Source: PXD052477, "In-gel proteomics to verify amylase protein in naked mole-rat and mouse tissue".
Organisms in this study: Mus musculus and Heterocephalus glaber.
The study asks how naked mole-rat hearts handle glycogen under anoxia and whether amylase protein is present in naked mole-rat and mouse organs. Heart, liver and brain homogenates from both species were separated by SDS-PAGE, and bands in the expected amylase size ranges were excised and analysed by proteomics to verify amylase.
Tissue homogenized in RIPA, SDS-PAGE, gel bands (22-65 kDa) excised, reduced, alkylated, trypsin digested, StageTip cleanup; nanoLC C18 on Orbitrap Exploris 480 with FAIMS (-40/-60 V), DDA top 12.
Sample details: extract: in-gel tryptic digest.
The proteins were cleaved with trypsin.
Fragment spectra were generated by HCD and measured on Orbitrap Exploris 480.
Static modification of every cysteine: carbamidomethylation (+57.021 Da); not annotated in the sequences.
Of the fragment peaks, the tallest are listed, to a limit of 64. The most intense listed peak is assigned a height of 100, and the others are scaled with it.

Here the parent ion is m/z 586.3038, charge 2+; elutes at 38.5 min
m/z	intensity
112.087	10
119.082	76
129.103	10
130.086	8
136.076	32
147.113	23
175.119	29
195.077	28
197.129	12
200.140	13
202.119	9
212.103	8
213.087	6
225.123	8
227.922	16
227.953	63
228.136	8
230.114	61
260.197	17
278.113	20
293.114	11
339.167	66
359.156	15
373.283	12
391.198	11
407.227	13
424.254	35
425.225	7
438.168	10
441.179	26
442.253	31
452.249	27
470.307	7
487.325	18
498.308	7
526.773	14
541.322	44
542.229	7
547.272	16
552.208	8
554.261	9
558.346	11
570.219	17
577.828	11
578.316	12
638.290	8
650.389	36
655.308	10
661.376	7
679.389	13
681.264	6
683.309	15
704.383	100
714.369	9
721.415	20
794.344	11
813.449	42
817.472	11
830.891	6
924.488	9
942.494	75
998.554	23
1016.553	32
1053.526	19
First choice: TQEYYNILK
Certainty: 99%
PTMs: none
Molecular formula: C54H82N12O17
Monoisotopic mass: 1170.5921 Da
Precursor error: +0.8 ppm
Intensity explained: 36%
Bond coverage: 7 of 8
Measured neutral mass: 1170.593 Da
Residues whose order the peaks leave open: T1-Q2
Ions assigned:
112.087	10	n/a
119.082	76	n/a
129.103	10	y1-H2O
130.086	8	y1-NH3
136.076	32	imm. Y
147.113	23	y1
175.119	29	n/a
195.077	28	n/a
197.129	12	n/a
200.140	13	n/a
202.119	9	a2
212.103	8	b2-H2O
213.087	6	b2-NH3
225.123	8	n/a
227.922	16	n/a
227.953	63	n/a
228.136	8	n/a
230.114	61	b2
260.197	17	y2
278.113	20	n/a
293.114	11	n/a
339.167	66	n/a
359.156	15	b3
373.283	12	y3
391.198	11	YNI internal
407.227	13	y6++
424.254	35	n/a
425.225	7	n/a
438.168	10	n/a
441.179	26	YYN internal
442.253	31	n/a
452.249	27	n/a
470.307	7	n/a
487.325	18	y4
498.308	7	n/a
526.773	14	y8-H2O++
541.322	44	n/a
542.229	7	n/a
547.272	16	n/a
552.208	8	n/a
554.261	9	YYNI internal
558.346	11	n/a
570.219	17	EYYN internal
577.828	11	n/a
578.316	12	n/a
638.290	8	n/a
650.389	36	y5
655.308	10	n/a
661.376	7	n/a
679.389	13	n/a
681.264	6	n/a
683.309	15	n/a
704.383	100	n/a
714.369	9	n/a
721.415	20	n/a
794.344	11	n/a
813.449	42	y6
817.472	11	n/a
830.891	6	n/a
924.488	9	y7-H2O
942.494	75	y7
998.554	23	n/a
1016.553	32	n/a
1053.526	19	y8-NH3